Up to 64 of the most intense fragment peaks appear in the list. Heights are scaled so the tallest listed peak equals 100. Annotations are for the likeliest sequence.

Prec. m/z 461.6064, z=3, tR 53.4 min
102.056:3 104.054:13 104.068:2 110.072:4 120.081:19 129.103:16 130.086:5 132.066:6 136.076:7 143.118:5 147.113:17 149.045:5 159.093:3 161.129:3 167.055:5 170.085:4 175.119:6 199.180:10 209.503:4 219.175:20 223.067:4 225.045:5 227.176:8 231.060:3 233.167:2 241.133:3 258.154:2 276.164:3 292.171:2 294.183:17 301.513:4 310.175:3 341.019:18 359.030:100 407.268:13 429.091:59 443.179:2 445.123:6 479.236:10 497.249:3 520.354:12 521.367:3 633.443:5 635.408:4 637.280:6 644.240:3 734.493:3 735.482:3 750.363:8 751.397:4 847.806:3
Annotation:
147.113  y1 +K
294.183  y2 +F
407.268  y3 +L
520.354  y4 +I
633.443  y5 +L
292.171  b2 +YK
637.280  b5 +ETD
750.363  b6 +L
129.103  y1-H2O
130.086  y1-NH3
102.056  imm. E
120.081  imm. F
136.076  imm. Y
Candidate: YKETDLLILFK
Confidence in the match: 99%
Modified residues: none | Monoisotopic mass: 1381.7857 Da | Error: +8.4 ppm | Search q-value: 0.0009 | From protein: Lupus La protein (SSB, P05455) | Protein positions: 175-185 | Organism: Homo sapiens | Precursor neutral mass: 1381.797 Da

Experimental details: The sample under study is from Homo sapiens. Conditions of this sample: material: kidney biopsy, formalin-fixed paraffin-embedded; clinical group: focal segmental glomerulosclerosis (children). The digesting enzyme was trypsin. Tandem mass spectra were obtained on Q Exactive HF by means of HCD fragmentation.